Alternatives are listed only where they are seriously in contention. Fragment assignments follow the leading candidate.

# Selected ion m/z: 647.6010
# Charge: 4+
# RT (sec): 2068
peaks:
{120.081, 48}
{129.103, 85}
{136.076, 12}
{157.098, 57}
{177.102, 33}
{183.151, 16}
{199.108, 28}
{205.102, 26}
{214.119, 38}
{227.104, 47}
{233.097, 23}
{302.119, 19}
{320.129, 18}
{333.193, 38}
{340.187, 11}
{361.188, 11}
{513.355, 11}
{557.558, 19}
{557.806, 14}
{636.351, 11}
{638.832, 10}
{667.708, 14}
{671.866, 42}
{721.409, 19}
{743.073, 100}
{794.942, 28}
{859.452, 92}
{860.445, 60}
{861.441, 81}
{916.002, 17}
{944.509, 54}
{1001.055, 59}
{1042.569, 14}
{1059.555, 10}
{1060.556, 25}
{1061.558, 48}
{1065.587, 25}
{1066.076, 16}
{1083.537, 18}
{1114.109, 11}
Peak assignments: 743.07 = y19^3, 859.45 = y14^2, 129.10 = a2, 1001.06 = y17^2, 157.10 = b2, 944.51 = y16^2, 120.08 = imm. F, 227.10 = int PE, 671.87 = y11^2, 214.12 = b3, 333.19 = a4, 794.94 = y13^2, 199.11 = int PE-CO, 1065.59 = y18^2, 721.41 = y12^2, 916.00 = y15^2, 667.71 = y17^3, 1042.57 = y8, 136.08 = imm. Y, 1114.11 = y19^2, 340.19 = int PEL, 513.36 = y4, 636.35 = y10^2, 361.19 = b4
Peptide matches:
1. GVGFPELGIEFVATKDNYHKLPR (99%)
Calculated monoisotopic mass: 2586.3595 Da
Backbone bonds with an ion: 14 of 22
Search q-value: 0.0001
From protein: Tungsten cofactor oxidoreducase radical SAM maturase (SAMN02745219_02400, A0A1M6IQS3)
Position in protein: 205-227

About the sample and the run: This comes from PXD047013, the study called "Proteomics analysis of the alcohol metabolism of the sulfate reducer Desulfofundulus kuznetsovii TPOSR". Sample source (organism): Desulfofundulus sp. TPOSR. Experimental condition: strain: TPOSR (DSM 110707); genome: GCF_011393055.1; material: cells; treatment: lactate (20 mM) as electron donor; time: mid-exponential phase. The enzyme used for digestion was trypsin. Peptides were fragmented with HCD and the spectra were recorded on Orbitrap Exploris 480.